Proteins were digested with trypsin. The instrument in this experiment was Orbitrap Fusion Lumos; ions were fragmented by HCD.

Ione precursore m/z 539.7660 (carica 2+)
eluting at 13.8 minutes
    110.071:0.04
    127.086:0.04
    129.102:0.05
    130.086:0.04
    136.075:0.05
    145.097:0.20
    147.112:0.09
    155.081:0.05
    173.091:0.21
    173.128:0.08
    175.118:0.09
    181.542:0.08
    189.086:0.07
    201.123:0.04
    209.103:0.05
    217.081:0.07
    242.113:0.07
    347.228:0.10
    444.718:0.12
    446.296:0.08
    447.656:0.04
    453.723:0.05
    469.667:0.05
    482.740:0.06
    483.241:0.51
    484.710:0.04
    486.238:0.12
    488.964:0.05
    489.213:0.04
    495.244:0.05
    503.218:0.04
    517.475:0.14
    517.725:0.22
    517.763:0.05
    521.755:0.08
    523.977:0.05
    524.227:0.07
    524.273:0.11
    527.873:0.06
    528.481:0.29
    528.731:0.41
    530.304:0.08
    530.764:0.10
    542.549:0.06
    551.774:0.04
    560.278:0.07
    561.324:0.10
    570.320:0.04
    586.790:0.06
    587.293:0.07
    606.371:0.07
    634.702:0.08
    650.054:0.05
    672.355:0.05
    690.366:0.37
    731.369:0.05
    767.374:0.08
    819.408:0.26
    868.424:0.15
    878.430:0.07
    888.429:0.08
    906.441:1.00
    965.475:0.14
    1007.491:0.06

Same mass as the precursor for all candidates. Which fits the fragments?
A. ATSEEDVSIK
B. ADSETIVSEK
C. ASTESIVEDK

ATSEEDVSIK, listed as A.

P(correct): 99%
Assigned peaks: y1-H2O at 129.102, y1-NH3 at 130.086, a2 at 145.097, y1 at 147.112, b2-H2O at 155.081, b2 at 173.091, internal-SI-CO at 173.128, internal-TS at 189.086, internal-SI at 201.123, internal-SE at 217.081, b3-H2O at 242.113, y3 at 347.228, y8-H2O^2+ at 444.718, y4 at 446.296, y8^2+ at 453.723, y9-H2O^2+ at 495.244, precursor-H2O^2+ at 530.764, y5 at 561.324, y6-H2O at 672.355, y6 at 690.366, y7 at 819.408, y8-H2O at 888.429, y8 at 906.441, y9 at 1007.491